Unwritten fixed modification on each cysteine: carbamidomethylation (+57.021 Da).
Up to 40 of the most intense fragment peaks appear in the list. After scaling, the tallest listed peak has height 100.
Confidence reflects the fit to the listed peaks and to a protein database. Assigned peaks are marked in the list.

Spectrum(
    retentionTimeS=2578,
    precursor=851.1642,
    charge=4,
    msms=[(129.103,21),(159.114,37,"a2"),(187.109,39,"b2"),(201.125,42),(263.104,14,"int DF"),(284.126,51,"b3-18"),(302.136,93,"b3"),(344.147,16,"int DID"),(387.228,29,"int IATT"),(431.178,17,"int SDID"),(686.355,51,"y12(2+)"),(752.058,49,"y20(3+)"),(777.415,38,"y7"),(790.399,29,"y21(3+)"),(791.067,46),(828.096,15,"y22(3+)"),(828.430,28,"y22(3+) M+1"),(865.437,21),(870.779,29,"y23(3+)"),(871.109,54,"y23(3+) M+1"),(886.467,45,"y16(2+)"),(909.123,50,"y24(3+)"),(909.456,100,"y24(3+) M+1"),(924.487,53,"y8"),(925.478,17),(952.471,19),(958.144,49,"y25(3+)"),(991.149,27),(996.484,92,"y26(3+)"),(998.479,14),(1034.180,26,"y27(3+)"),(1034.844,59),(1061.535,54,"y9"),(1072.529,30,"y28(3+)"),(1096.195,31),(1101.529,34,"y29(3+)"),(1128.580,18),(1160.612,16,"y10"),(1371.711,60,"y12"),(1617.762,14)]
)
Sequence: VSDIDFDQIDNRPDGQSKPNVHFSEIATTR
Estimated probability: 99%
Modifications: none | Elemental formula: C145H225N43O52 | Error: -0.2 ppm | Cleavages seen: 16 of 29 | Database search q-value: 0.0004 | From protein: Beta-galactosidase (LOC113504558, A0A7E5WQU6) | Residues: 2543-2572 | Species: Trichoplusia ni | Observed mass: 3400.628 Da | Order not shown by the fragments: N11-D14, G15-K18, P19-N20, S24-R30

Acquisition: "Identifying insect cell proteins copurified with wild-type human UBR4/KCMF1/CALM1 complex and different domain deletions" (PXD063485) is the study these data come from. The analysed material came from Trichoplusia ni. Conditions of this sample: strain: High Five cells; material: purified recombinant human UBR4/KCMF1/CALM1 complex with copurified insect proteins; extract: HisTrap affinity and size-exclusion purification. Enzymatic digestion was performed using trypsin. Instrument used: Orbitrap Exploris 480. Fragmentation used: HCD.